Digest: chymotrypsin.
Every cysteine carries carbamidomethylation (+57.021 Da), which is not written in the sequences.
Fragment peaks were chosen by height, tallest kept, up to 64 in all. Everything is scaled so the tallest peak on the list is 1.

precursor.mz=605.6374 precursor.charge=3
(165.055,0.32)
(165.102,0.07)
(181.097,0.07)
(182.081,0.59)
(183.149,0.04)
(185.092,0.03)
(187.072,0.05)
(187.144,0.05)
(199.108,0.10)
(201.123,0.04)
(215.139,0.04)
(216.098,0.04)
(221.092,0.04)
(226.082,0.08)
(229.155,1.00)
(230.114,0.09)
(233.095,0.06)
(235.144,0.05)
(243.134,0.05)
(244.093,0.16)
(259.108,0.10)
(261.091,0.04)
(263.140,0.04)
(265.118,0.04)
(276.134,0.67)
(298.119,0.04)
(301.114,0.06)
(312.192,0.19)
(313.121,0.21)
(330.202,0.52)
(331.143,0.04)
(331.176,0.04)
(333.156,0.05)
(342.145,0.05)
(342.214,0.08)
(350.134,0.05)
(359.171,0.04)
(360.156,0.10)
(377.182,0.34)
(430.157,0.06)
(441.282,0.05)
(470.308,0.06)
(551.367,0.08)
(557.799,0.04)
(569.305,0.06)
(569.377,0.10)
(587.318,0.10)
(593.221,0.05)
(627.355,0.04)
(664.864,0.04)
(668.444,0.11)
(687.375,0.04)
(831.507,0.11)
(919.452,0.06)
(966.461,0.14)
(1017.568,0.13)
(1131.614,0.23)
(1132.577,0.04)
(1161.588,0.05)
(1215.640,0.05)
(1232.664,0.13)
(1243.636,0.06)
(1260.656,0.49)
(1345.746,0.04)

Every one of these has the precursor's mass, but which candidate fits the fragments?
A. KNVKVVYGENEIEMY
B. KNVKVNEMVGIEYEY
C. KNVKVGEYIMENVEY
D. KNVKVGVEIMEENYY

KNVKVVYGENEIEMY, labeled A. b and y ion matches: 11 for A, 4 for B, 4 for C and 4 for D.

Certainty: near certain, 99%
Fragment ions:
182.081,y_1
301.114,internal-GEN
313.121,y_2
342.214,b_3
350.134,internal-YGE
430.157,internal-GENE
441.282,internal-NVKV
470.308,b_4
551.367,b_5-18
557.799,b_10-17^2+
569.377,b_5
668.444,b_6
687.375,b_12^2+
831.507,b_7
1017.568,b_9
1131.614,b_10
1232.664,a_11
1243.636,b_11-17
1260.656,b_11